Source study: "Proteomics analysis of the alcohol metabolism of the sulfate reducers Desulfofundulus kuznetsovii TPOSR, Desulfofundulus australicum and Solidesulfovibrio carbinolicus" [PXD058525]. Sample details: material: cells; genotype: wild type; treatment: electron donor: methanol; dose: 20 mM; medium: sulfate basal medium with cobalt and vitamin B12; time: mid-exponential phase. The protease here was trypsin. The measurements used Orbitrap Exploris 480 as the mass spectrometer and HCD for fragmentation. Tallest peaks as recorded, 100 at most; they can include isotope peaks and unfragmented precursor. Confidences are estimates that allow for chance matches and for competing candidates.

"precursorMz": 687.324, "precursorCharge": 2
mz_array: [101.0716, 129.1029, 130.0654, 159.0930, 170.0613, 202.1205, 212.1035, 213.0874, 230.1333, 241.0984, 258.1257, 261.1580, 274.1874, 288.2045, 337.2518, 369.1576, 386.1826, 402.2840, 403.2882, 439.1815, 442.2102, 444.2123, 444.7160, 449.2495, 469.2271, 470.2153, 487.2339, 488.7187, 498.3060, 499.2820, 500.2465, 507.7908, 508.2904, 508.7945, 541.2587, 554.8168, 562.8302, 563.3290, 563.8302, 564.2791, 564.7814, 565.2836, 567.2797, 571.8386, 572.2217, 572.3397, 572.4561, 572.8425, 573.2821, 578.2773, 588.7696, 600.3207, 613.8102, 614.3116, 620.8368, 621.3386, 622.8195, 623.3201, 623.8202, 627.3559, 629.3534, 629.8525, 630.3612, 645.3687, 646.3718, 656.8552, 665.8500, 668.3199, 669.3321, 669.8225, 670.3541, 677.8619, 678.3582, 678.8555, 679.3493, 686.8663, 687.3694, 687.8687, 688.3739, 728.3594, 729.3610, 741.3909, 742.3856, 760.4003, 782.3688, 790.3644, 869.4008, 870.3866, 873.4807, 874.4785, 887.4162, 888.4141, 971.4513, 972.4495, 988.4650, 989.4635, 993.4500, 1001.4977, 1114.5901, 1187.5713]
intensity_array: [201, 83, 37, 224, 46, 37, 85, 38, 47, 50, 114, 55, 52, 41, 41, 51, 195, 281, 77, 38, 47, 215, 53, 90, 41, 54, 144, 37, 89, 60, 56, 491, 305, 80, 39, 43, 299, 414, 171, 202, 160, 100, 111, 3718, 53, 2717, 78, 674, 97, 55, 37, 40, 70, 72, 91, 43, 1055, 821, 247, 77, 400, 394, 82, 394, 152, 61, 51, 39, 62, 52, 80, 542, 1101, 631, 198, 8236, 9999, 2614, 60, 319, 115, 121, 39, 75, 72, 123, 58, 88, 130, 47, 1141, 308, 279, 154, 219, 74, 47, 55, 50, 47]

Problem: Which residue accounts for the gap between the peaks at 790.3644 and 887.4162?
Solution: The interval measures 97.0518 and matches proline (P), residue mass 97.0528.

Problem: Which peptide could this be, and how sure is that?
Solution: WAQTPPDEKTNS
Confidence in the match: 99%

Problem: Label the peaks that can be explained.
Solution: 101.0716 is immonium Q, 159.0930 is immonium W, 230.1333 is a2, 258.1257 is b2, 369.1576 is b3-NH3, 386.1826 is b3, 444.2123 is y8²⁺, 444.7160 is y8²⁺ M+1, 469.2271 is b4-H2O, 487.2339 is b4, 578.2773 is y5, 790.3644 is y7, 869.4008 is y8-H2O, 870.3866 is y8-NH3, 887.4162 is y8, 888.4141 is y8 M+1, 988.4650 is y9, 989.4635 is y9 M+1, 1187.5713 is y11
Probable second peptide in the scan: DDIRIDQDRVK, 2+, precursor 686.87. Ions: 402.2840 is y3, 500.2465 is b4, 645.3687 is y5, 728.3594 is b6, 760.4003 is y6, 873.4807 is y7, 971.4513 is b8